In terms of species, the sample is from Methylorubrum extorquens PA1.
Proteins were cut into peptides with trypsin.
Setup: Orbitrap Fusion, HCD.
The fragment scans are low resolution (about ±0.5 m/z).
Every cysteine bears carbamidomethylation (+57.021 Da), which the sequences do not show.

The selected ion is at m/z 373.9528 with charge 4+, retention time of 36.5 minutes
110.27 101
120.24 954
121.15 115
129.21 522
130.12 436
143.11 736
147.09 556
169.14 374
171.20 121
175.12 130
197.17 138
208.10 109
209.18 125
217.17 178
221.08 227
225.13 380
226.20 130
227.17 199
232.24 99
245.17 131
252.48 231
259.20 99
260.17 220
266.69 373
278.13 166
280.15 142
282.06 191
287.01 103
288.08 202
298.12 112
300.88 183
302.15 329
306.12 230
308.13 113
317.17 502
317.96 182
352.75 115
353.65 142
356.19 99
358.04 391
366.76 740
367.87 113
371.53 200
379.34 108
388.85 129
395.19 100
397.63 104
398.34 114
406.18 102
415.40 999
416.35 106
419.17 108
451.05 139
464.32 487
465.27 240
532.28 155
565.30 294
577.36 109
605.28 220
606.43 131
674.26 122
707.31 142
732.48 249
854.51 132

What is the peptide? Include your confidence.
SHGIHAEPVTFGLK
Conf.: 99%
Competing matches: -

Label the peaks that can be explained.
120.24 is F immonium, 147.09 is y1, 197.17 is a2, 225.13 is b2, 260.17 is y2, 266.69 is b5^2, 282.06 is b3, 302.15 is b6^2, 317.17 is y3, 366.76 is b7^2, 395.19 is b4, 415.40 is b8^2, 464.32 is y4, 532.28 is b5, 565.30 is y5

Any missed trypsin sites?
No site was missed.